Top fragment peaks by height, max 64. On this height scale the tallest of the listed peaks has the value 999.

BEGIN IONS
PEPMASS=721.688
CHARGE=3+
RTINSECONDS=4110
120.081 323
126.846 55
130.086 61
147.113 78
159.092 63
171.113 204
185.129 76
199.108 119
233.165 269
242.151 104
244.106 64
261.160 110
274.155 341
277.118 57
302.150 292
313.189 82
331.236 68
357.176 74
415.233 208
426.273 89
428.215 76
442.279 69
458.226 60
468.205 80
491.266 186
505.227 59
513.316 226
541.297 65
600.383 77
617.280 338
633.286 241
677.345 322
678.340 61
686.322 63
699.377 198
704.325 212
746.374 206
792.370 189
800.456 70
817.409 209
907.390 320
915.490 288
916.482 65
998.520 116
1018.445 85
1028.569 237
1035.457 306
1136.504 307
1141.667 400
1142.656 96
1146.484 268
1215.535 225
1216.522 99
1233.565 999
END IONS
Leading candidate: IFEDAGIAIPTQDDWC(+57.02)ALK
Posterior probability: 99%
Modified residues: carbamidomethylation on C16
Formula: C97H147N23O31S
Calculated monoisotopic mass: 2162.0354 Da
Bonds covered: 14 of 18
Protein's organism: Brucella abortus
Order not fixed by the main ion series: I1-F2, E3-D4, A5-G6, A17-L18
What each peak is: {"1233.565": "y10", "617.280": "y10(2+)", "120.081": "immonium F", "677.345": "y5", "907.390": "y7", "1136.504": "y9", "1035.457": "y8", "233.165": "a2", "633.286": "b6", "1215.535": "y10-H2O", "817.409": "b8", "746.374": "b7", "171.113": "GI internal", "792.370": "y6", "491.266": "y4", "199.108": "PT internal", "261.160": "b2", "242.151": "AGI internal", "1216.522": "y10-NH3", "1018.445": "y8-NH3", "313.189": "AGIA internal", "147.113": "y1", "185.129": "IA internal", "357.176": "DAGI internal", "331.236": "y3", "159.092": "immonium W", "130.086": "y1-NH3", "505.227": "b4", "277.118": "FE internal"}

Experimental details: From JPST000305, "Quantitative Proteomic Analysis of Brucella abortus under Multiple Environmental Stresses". Origin (species): Brucella abortus. The sample: strain: 104-M; material: cells. Protease used: trypsin. Instrument = Q Exactive.